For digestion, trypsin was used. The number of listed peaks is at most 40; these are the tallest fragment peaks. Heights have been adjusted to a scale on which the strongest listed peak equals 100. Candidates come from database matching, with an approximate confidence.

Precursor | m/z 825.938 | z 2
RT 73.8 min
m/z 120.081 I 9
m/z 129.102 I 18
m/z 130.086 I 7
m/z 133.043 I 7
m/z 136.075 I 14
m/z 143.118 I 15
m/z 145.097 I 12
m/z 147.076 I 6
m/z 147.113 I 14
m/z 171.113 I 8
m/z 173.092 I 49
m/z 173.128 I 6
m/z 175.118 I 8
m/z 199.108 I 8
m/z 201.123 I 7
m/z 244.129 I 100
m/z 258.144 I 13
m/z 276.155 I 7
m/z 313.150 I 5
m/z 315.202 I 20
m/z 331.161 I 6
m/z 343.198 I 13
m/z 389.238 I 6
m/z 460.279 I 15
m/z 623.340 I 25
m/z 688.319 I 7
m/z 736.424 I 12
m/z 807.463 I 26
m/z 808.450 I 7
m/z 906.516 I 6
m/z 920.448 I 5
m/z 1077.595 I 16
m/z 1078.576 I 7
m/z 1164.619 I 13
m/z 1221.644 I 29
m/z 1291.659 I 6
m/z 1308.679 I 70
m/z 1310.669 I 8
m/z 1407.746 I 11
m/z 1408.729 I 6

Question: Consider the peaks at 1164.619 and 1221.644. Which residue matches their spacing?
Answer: The observed gap, 57.025, agrees with the residue mass of glycine (G), 57.021.

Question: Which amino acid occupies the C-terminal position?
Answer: Lysine, symbol K.

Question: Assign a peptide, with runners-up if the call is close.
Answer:
#1 TAAVSGSGNVAIYAIEK, high

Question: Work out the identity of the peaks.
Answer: 129.102 [y1-H2O]; 130.086 [y1-NH3]; 136.075 [Y immonium]; 143.118 [int. AV-CO]; 145.097 [a2]; 147.113 [y1]; 171.113 [int. AV]; 173.092 [b2]; 244.129 [b3]; 258.144 [y2-H2O]; 276.155 [y2]; 315.202 [a4]; 331.161 [int. VSGS]; 343.198 [b4]; 389.238 [y3]; 460.279 [y4]; 623.340 [y5]; 736.424 [y6]; 807.463 [y7]; 906.516 [y8]; 1077.595 [y10]; 1164.619 [y11]; 1221.644 [y12]; 1291.659 [y13-NH3]; 1308.679 [y13]; 1407.746 [y14]

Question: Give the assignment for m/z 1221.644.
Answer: What appears at m/z 1221.644 is y12, namely the last 12 residues (GSGNVAIYAIEK), charge 1+.

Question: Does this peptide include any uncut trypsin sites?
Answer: No site was missed.